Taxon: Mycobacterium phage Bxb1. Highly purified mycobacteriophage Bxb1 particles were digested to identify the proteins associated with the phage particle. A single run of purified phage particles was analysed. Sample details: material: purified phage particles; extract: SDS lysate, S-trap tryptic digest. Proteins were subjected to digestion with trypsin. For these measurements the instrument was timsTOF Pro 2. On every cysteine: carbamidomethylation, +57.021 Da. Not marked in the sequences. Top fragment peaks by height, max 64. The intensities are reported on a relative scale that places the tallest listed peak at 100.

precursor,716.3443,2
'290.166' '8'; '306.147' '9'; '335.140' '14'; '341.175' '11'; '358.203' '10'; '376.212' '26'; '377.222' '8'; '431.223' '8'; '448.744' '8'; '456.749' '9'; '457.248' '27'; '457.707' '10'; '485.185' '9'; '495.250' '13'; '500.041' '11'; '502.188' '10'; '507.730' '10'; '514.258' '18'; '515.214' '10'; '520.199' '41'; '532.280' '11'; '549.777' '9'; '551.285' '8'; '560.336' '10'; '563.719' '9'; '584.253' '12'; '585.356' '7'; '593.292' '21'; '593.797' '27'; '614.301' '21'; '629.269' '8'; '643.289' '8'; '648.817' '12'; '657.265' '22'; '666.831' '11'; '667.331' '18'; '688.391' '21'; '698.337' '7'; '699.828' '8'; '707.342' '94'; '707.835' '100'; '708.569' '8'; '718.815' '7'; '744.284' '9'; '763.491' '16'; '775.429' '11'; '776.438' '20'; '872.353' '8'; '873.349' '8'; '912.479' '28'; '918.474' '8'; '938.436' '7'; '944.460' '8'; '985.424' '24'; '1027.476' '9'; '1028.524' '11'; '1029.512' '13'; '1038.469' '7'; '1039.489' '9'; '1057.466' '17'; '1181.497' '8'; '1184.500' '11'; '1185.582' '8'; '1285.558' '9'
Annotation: y3 +QTK at 376.21 | y5 +IA at 560.34 | y6 +Q at 688.39 | y7 +S at 775.43 | y8 +H at 912.48 | y8++ at 456.75 | y9++ +D at 514.26 | y10++ +A at 549.78 | y11 +S at 1185.58 | y11++ at 593.29 | y12++ +F at 666.83 | b5 at 520.20 | b6 +H at 657.27 | b7 +S at 744.28 | b8 +Q at 872.35 | b9 +I at 985.42 | b11 +AQ at 1184.50 | b12 +T at 1285.56 | b12++ at 643.29 | y3-H2O at 358.20 | b5-H2O at 502.19 | b10-H2O at 1038.47 | b11-NH3++ at 584.25 | a3 at 306.15 | prec-H2O++ at 707.34 | prec-NH3++ at 707.84 | y11++ isotope at 593.80 | b8 isotope at 873.35
Candidates:
1) [+42.0106]-GFSADHSQIAQTK, 0.99
Theoretical neutral mass: 1430.6790 Da
Intensity explained: 59%
Backbone bonds with an ion: 12 of 12
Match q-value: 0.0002
From protein: Major capsid protein (14, Q9B0A7)
Residues: 2-14
Species: Mycobacterium phage
Measured neutral mass: 1430.674 Da
Stretches of unproven order: none